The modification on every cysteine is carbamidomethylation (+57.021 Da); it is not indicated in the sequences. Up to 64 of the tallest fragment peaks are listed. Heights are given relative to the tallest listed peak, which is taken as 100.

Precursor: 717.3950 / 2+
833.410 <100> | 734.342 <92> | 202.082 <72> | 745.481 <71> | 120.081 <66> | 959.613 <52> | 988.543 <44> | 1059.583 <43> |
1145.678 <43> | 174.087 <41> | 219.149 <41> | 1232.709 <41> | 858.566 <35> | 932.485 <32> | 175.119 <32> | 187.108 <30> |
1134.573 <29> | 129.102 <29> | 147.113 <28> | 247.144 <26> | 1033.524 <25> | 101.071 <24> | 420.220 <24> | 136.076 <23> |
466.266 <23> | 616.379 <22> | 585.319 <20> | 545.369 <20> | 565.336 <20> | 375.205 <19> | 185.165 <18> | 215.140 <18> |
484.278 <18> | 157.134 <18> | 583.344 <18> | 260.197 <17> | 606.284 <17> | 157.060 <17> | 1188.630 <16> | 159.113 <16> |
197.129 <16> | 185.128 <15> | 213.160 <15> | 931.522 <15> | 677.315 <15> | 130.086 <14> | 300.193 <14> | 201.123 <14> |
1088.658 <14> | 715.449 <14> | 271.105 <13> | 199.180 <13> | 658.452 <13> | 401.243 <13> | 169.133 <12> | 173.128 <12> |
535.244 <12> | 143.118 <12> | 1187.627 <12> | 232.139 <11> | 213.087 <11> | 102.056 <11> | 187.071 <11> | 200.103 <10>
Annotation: 102.06 immonium E, 129.10 y1-H2O, 130.09 y1-NH3, 147.11 y1, 174.09 a2, 202.08 b2, 260.20 y2, 271.11 b3-H2O, 545.37 y5, 658.45 y6, 745.48 y7, 858.57 y8, 959.61 y9, 1088.66 y10, 1145.68 y11, 1232.71 y12
Proposed sequence: NSSGETISITALIK, very strong, 99%
Backbone bonds with an ion: 10 of 13 | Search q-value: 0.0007 | Neutral mass: 1432.775 Da

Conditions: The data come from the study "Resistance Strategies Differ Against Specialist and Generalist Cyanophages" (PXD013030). Conditions of this sample: organism: Synechococcus; treatment: uninfected. The proteins were cleaved with trypsin. These are HCD spectra acquired on Q Exactive.